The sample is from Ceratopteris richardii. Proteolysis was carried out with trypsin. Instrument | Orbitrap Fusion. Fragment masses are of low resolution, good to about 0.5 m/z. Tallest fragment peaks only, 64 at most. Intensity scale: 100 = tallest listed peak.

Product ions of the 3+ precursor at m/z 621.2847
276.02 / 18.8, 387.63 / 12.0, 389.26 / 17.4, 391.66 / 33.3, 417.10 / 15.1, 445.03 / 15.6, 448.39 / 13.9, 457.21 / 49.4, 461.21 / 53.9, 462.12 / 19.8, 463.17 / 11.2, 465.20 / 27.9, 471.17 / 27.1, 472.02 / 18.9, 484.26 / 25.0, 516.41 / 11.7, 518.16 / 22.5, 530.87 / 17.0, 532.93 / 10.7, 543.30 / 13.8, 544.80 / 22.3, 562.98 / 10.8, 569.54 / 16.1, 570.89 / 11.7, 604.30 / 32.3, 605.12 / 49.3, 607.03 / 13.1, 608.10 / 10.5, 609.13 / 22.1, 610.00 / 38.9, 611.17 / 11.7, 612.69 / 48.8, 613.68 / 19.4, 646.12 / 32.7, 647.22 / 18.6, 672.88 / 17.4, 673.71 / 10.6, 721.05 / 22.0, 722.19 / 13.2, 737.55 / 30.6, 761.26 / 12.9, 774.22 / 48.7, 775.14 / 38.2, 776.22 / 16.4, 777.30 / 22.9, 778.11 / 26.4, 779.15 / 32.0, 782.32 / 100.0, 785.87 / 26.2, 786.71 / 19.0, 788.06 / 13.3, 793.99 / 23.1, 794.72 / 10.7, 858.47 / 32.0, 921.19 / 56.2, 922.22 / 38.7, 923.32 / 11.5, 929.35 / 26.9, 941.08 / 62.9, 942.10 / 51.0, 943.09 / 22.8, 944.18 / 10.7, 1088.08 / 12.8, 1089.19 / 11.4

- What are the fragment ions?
  276.02,y2
387.63,y6 2+
461.21,y7 2+
471.17,b7 2+
518.16,y4
544.80,b8 2+
646.12,y5
672.88,b10 2+
721.05,b5
722.19,b5 M+1
737.55,b11 2+
774.22,y6
778.11,b6
785.87,y12 2+
793.99,b12 2+
858.47,b13 2+
921.19,y7
922.22,y7 M+1
941.08,b7

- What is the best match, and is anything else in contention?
  - YQWDQGYFQQEIEK | 0.99

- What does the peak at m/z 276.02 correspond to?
  The peak at m/z 276.02 is the ion y2, which here means the last 2 residues (EK), charge 1+.